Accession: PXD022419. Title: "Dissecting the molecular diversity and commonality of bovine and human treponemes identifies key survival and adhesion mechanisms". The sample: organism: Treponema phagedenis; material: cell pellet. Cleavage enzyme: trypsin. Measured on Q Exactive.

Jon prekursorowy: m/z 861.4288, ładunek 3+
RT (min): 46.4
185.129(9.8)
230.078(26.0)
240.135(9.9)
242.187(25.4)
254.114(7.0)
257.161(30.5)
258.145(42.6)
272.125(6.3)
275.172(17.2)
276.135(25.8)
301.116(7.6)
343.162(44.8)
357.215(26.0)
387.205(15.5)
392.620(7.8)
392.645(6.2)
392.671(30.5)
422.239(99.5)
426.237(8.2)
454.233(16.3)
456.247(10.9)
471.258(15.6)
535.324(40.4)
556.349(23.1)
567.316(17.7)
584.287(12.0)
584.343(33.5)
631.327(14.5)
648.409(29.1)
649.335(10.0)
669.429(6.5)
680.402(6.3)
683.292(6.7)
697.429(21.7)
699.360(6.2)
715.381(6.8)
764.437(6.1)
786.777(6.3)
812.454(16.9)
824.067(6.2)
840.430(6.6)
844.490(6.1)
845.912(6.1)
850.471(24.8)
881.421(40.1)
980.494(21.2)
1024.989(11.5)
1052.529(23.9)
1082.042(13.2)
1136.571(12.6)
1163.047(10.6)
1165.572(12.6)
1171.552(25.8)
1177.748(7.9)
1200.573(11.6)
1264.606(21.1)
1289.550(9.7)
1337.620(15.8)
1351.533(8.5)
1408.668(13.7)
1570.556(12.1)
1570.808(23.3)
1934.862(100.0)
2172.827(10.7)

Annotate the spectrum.
275.172: y(2) +QK, 422.239: y(3) +F, 535.324: y(4) +I, 648.409: y(5) +I, 850.471: y(7) +SD, 1052.529: y(9) +SD, 242.187: b(2) +LK, 357.215: b(3) +D, 471.258: b(4) +N, 584.343: b(5) +L, 697.429: b(6) +I, 812.454: b(7) +D, 1934.862: b(17), 257.161: y(2)-H2O, 258.145: y(2)-NH3, 1264.606: y(11)-CH4SO, 454.233: b(4)-NH3, 567.316: b(5)-NH3, 680.402: b(6)-NH3, 556.349: a(5), 669.429: a(6), 230.078: int DN, 276.135: int FQ, 301.116: int DQG, 343.162: int DNL, 456.247: int DNLI

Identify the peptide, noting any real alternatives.
LKDNLIDQGKEEM[Oxidation]SDSDIIFQK, probability 0.99
Looks chimeric with: IAMAGDGQVTMGNTVMK/2 at m/z 862.41, with 185.129: b(2), 387.205: b(4), 649.335: y(6), 881.421: y(8), 980.494: y(9), 1165.572: y(11), 1337.620: y(13), 1408.668: y(14)